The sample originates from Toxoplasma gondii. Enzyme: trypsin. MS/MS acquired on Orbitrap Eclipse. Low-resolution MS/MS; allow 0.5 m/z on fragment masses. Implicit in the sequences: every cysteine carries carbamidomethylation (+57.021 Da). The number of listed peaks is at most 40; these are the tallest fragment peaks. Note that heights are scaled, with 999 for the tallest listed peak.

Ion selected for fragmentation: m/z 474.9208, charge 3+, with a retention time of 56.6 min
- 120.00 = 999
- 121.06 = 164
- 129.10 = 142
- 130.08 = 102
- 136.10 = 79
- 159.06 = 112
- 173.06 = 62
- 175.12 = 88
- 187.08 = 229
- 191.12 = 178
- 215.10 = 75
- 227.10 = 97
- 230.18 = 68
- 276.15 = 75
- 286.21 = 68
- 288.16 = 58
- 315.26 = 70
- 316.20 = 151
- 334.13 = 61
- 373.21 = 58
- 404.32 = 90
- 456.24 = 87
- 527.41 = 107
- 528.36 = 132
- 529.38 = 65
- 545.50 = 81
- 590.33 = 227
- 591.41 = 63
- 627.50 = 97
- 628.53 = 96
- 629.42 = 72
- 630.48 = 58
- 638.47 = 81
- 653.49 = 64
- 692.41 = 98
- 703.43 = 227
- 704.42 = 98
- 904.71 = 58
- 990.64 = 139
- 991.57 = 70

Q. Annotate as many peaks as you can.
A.
276.15  y2 +EK
404.32  y3 +K
590.33  y5 +AD
703.43  y6 +L
990.64  y9 +SSL
545.50  y10²⁺ +V
638.47  y12²⁺ +AD
334.13  b3 +FAD
129.10  y1-H2O
316.20  b3-H2O
191.12  a2
120.00  immonium F
591.41  y5 iso1
704.42  y6 iso1
991.57  y9 iso1

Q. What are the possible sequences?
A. FADVSSLLADKEK
Probability: 99%

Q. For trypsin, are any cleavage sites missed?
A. The enzyme failed to cut after K11, giving a count of 1.

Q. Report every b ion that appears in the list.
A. b3.

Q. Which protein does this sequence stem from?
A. Vacuolar proton translocating ATPase subunit, putative (TGME49_290720, S8F3H5), residues 402 to 414.

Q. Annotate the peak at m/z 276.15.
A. Identity of m/z 276.15: y2 - the last 2 residues (EK), charge 1+.